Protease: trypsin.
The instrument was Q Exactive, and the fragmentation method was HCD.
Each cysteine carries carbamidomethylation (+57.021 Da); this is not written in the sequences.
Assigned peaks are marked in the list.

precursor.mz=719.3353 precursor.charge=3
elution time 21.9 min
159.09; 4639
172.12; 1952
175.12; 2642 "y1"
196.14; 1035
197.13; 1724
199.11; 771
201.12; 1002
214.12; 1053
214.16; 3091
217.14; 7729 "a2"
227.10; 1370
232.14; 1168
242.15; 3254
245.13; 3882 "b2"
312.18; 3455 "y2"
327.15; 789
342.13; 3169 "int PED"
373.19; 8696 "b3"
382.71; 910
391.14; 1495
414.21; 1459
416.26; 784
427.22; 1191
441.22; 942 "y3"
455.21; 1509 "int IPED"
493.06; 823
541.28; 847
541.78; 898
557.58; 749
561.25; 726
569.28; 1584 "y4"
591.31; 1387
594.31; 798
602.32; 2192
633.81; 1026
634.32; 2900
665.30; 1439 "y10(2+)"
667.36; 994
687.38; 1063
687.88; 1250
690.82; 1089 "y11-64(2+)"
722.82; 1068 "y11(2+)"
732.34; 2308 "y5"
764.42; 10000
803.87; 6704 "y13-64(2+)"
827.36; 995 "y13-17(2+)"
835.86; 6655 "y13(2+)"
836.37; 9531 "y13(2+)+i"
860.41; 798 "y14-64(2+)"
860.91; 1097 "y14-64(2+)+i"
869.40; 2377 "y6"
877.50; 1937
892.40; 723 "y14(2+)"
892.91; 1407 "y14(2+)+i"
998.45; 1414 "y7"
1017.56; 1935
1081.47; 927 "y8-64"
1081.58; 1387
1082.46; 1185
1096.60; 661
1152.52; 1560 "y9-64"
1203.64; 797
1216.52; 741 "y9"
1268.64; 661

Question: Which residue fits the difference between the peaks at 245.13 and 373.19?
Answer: The observed gap, 128.06, agrees with the residue mass of glutamine (Q), 128.06.

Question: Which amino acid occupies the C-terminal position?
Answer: Arginine, i.e. R.

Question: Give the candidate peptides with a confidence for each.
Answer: MLQIPEDLAM[+15.9949]EHYQEHR
Chance of being right: 0.99
Other candidates: -